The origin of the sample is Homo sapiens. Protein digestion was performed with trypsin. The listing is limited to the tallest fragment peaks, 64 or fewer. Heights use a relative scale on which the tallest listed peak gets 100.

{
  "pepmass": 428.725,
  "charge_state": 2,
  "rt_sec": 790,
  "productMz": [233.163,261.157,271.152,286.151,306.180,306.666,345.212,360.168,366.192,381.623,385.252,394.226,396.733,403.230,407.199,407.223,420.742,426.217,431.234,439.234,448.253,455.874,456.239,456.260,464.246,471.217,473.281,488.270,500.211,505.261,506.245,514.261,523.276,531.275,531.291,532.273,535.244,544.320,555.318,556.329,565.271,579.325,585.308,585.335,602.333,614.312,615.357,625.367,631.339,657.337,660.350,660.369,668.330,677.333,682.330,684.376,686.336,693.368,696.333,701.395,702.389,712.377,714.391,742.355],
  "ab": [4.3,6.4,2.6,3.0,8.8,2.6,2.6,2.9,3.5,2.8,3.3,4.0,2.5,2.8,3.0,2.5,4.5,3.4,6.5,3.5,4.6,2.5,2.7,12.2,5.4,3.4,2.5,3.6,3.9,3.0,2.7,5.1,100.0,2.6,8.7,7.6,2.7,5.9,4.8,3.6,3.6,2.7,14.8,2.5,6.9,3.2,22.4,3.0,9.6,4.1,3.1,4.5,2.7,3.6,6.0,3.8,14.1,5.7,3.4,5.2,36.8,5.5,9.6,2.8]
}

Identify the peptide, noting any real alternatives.
[+57.0215]-IYPGHGR
Assignment confidence: 0.85

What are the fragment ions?
523.276 (y5), 686.336 (y6), 306.180 (a2), 431.234 (b3), 682.330 (b6), 426.217 (y4), 403.230 (a3), 506.245 (y5-NH3)

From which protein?
Large ribosomal subunit protein eL24 (RPL24, P83731), residues 13 to 19.

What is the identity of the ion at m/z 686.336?
m/z 686.336 is due to y6, that is, the last 6 residues (YPGHGR), charge 1+.

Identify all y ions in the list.
y4, y5 and y6.

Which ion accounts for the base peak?
mz=523.276; ion=y5; description=the last 5 residues (PGHGR), charge 1+